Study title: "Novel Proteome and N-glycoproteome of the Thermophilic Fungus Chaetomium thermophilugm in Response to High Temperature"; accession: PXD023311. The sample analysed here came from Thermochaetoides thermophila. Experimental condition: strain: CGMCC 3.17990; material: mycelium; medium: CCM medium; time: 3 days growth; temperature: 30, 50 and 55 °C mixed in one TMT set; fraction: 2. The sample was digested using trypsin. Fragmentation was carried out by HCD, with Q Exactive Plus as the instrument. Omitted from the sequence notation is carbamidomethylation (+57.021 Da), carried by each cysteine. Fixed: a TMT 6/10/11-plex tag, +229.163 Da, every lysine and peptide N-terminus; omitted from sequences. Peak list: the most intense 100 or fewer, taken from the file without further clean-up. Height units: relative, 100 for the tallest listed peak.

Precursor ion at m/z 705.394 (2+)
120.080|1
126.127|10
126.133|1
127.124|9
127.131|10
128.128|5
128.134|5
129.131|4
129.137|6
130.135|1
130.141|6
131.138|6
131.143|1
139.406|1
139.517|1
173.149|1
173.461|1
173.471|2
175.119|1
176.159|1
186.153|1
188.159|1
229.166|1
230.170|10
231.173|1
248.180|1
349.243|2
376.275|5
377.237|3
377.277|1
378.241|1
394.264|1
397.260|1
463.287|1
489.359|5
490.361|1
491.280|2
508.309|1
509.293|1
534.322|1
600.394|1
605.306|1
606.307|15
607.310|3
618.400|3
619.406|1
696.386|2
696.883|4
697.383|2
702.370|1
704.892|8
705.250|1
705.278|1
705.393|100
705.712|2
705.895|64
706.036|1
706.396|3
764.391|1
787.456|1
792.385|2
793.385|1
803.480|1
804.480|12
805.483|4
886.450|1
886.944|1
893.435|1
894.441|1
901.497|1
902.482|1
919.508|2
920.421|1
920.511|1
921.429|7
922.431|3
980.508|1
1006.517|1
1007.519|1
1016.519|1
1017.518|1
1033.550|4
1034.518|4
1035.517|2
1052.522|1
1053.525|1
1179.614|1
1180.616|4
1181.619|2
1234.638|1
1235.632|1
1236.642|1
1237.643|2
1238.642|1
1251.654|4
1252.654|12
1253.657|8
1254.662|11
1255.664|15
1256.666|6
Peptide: FNDWELK
Est. probability: 99%
Mods: only the fixed ones | Matched intensity: 78% | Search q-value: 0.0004 | From protein: proline--tRNA ligase (CTHT_0036140, G0S7A3) | Position in protein: 380-386 | Protein's organism: Chaetomium thermophilum | Measured neutral mass: 1408.773 Da | Order taken from the database: none
Fragment matches:
F immonium 120.080
reporter ion 126.127
reporter ion 126.133
reporter ion 127.124
reporter ion 127.131
reporter ion 128.128
reporter ion 128.134
reporter ion 129.131
reporter ion 129.137
reporter ion 130.135
reporter ion 130.141
reporter ion 131.138
reporter ion 131.143
tag ion 230.170
tag ion isotope 231.173
a1 349.243
y1 376.275
b1 377.237
y1 isotope 377.277
b1 isotope 378.241
a2 463.287
y2 489.359
y2 isotope 490.361
b2 491.280
y3-H2O 600.394
b3 606.307
b3 isotope 607.310
y3 618.400
y3 isotope 619.406
parent-H2O++ 696.386
parent-NH3++ 696.883
parent-NH3++ isotope 697.383
parent++ 705.393
parent++ isotope 705.895
parent++ 2nd isotope 706.396
a4 764.391
y4-NH3 787.456
b4 792.385
b4 isotope 793.385
y4 804.480
y4 isotope 805.483
a5 893.435
a5 isotope 894.441
y5-H2O 901.497
y5-NH3 902.482
y5 919.508
y5 isotope 920.511
b5 921.429
b5 isotope 922.431
a6 1006.517
a6 isotope 1007.519
y6 1033.550
b6 1034.518
b6 isotope 1035.517